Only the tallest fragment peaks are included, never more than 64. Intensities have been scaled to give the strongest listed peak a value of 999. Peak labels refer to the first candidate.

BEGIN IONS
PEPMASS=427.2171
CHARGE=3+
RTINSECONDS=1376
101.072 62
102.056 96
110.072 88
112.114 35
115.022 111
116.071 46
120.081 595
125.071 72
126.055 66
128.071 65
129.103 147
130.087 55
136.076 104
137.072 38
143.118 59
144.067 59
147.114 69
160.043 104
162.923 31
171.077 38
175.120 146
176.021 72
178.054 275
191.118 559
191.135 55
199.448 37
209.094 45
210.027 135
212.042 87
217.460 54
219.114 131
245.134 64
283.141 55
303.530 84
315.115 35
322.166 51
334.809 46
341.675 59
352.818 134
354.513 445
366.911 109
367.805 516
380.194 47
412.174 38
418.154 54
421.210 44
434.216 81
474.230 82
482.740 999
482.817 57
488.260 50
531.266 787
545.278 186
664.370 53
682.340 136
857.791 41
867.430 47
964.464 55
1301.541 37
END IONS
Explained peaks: {"101.072": "immonium Q", "110.072": "immonium H", "120.081": "immonium F", "175.120": "y1", "191.118": "a2", "219.114": "b2", "283.141": "internal PGQ", "322.166": "y9+++", "341.675": "y6++", "354.513": "y10+++", "380.194": "internal PPGQ", "421.210": "precursor-H2O+++", "434.216": "y8++", "474.230": "y9-NH3++", "482.740": "y9++", "488.260": "y4", "531.266": "y10++", "545.278": "y5", "682.340": "y6", "867.430": "y8", "964.464": "y9"}
Peptide matches: {"AFPPGQHGANQR": 0.99}
Modified residues: none; Precursor mass error: +6.0 ppm; Explained intensity: 59%; Observed mass: 1278.629 Da

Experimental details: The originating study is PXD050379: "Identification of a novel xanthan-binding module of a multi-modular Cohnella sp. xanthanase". The sample originates from Cohnella sp. Digestion: trypsin. Acquired on Q Exactive HF with HCD.